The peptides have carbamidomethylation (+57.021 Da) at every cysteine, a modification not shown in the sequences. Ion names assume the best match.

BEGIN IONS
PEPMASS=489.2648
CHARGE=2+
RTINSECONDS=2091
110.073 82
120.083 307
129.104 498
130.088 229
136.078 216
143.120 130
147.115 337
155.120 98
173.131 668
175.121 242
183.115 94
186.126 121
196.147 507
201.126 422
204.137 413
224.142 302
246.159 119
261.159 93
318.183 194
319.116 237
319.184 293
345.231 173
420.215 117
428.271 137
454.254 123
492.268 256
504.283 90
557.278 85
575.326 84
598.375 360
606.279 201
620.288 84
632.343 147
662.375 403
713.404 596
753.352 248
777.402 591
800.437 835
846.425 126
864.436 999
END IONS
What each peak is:
- a2, 173.131
- y1, 175.121
- b2-H2O, 183.115
- b2, 201.126
- y2, 246.159
- y3, 345.231
- y4, 492.268
- y6-CH4SO, 598.375
- y6, 662.375
- y7-CH4SO, 713.404
- y7, 777.402
- y8-CH4SO, 800.437
- y8-H2O, 846.425
- y8, 864.436
Match: ISDGLM[+15.9949]VAR (almost certain, 99%)
Precursor mass error: +14.2 ppm; Matched intensity: 52%; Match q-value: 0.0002

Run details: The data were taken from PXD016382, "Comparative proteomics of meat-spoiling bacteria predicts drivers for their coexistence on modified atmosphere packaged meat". Protease: trypsin. Fragmentation: HCD; instrument: Q Exactive HF-X.